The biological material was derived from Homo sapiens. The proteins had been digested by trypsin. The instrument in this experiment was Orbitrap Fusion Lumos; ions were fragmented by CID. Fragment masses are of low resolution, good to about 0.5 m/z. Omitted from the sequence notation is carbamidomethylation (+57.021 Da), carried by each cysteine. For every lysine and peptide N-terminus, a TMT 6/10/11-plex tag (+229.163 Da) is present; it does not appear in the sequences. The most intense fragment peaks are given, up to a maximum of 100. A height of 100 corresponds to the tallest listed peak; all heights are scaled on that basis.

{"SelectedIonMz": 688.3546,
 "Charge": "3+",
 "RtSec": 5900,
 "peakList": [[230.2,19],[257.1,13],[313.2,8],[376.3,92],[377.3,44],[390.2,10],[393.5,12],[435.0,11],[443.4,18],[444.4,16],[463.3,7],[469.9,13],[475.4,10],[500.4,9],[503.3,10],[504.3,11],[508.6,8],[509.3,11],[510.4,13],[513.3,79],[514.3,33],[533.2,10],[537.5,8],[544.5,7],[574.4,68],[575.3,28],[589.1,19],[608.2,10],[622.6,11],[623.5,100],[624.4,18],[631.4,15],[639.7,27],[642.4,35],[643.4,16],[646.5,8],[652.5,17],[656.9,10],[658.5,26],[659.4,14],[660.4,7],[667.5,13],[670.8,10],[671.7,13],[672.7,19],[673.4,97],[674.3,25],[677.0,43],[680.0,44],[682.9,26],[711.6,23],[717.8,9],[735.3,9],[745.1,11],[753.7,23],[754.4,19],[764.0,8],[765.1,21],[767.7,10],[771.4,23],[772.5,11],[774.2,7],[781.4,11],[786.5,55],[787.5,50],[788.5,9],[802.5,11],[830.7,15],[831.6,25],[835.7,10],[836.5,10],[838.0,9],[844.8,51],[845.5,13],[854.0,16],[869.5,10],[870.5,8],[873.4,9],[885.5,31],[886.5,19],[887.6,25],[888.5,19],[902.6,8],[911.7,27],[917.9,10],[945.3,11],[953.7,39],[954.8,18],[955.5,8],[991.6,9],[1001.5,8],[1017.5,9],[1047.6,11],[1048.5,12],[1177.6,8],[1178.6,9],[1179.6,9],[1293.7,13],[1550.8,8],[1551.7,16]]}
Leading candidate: CLALVTCMNEEHK
Probability: 98%
Modifications: only the fixed ones; Molecular formula: C81[13C]8H149N21[15N]2O26S3; Calculated mass: 2062.0415 Da; Precursor mass error: +0.2 ppm; Cleavages seen: 11 of 12; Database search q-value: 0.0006; Protein match: Midasin (MDN1, Q9NU22); Residues: 190-202; Organism: Homo sapiens; Peptide ends: one end was not made by the enzyme; Order taken from the database: L4-V5
Labelled peaks:
376.3 y1
513.3 y2
574.4 b3
786.5 b5
844.8 b12^2+
680.0 y9-H2O^2+
642.4 y3
514.3 y2 isotope
885.5 y5
575.3 b3 isotope
887.6 b6
771.4 y4
711.6 b10^2+
589.1 y7^2+
886.5 y5 isotope
443.4 y5^2+
643.4 y3 isotope
1047.6 b7
781.4 y11^2+
772.5 y4 isotope
503.3 b2
390.2 b1
869.5 b6-H2O
475.4 a2
1178.6 b8
1550.8 b11
508.6 y6^2+